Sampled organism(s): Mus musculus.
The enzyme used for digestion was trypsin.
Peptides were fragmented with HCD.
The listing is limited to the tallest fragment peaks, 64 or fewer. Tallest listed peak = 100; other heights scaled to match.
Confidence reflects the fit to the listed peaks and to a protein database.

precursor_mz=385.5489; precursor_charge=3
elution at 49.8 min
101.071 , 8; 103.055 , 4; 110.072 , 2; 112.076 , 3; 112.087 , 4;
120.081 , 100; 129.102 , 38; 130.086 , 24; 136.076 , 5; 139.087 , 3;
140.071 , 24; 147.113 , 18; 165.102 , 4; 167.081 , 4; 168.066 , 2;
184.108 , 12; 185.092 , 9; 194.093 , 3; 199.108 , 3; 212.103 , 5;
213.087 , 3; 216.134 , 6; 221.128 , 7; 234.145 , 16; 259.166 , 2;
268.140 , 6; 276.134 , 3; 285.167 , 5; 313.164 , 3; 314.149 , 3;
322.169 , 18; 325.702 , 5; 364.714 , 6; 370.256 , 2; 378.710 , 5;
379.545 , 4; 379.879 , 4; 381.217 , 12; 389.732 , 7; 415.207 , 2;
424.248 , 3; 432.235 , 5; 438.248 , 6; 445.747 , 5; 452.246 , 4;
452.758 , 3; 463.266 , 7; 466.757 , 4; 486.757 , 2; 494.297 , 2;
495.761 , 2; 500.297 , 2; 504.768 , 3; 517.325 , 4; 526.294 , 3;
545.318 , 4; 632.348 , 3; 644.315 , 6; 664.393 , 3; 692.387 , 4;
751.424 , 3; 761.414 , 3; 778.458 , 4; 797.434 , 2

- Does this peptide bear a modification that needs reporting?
  Modifications to report: none.

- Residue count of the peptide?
  9 residues.

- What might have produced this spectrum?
  QTFQRIFSK
ID confidence: near certain, 99%

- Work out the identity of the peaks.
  {"147.113": "y1", "234.145": "y2", "381.217": "y3", "494.297": "y4", "325.702": "y5²⁺", "778.458": "y6", "389.732": "y6²⁺", "463.266": "y7²⁺", "504.768": "b8²⁺", "129.102": "y1-H2O", "130.086": "y1-NH3", "216.134": "y2-H2O", "212.103": "b2-H2O", "213.087": "b2-NH3", "644.315": "b5-NH3", "322.169": "b5-H2O²⁺", "378.710": "b6-H2O²⁺", "452.246": "b7-H2O²⁺", "495.761": "b8-H2O²⁺", "101.071": "a1", "379.545": "precursor-H2O³⁺", "276.134": "int FQ", "285.167": "int QR", "432.235": "int FQR", "545.318": "int FQRI", "112.087": "imm R-NH3", "120.081": "imm F", "379.879": "precursor-H2O³⁺ M+1"}

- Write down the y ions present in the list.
  y1, y2, y3, y4, y5, y6 and y7.

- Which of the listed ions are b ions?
  b8.

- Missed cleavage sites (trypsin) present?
  The peptide has 1, after R5.

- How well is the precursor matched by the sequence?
  Using the theoretical m/z of 385.5487, one obtains an error of +0.4 ppm.